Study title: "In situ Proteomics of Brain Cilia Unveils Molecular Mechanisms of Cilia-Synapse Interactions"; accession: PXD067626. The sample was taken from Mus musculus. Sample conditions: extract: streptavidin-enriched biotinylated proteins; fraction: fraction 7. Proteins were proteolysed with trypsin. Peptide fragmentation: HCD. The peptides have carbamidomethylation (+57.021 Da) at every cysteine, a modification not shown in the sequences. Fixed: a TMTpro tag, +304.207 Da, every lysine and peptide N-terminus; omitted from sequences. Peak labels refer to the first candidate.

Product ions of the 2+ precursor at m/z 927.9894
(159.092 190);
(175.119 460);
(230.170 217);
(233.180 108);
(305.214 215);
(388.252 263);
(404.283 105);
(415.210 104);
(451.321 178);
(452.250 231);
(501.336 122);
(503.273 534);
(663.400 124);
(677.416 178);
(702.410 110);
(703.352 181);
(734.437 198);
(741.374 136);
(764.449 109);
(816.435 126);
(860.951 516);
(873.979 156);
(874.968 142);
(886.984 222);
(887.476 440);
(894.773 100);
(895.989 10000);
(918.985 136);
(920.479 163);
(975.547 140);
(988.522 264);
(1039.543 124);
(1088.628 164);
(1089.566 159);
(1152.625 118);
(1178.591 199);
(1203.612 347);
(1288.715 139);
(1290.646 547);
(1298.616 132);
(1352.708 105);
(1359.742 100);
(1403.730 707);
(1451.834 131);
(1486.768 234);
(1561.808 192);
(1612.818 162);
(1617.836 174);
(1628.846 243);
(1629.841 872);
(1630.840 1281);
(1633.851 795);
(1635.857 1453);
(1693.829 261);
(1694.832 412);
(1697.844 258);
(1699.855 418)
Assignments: {"895.989": "parent-64^2", "1403.730": "y(13)", "1290.646": "y(12)", "503.273": "y(4)", "175.119": "y(1)", "887.476": "y(8)", "1203.612": "y(11)", "988.522": "y(9)", "452.250": "b(1)", "305.214": "tag ion", "159.092": "immonium W", "703.352": "y(6)", "1088.628": "b(8)-64", "1089.566": "y(10)", "975.547": "b(7)-64", "1288.715": "b(10)-64", "918.985": "parent-18^2", "816.435": "y(7)", "1039.543": "b(7)", "501.336": "b(2)-64", "1152.625": "b(8)", "702.410": "b(4)-64", "1352.708": "b(10)", "415.210": "y(3)-17", "1359.742": "b(11)-64"}
ID: M[Oxidation]LSNTTAIAEAWAR [confident]
Formula: C74[13C]7H132N20[15N]2O25S | Explained intensity: 61% | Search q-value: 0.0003 | Peptide ends: one end was not made by the enzyme | Residues whose order the peaks leave open: A9-E10, A11-A13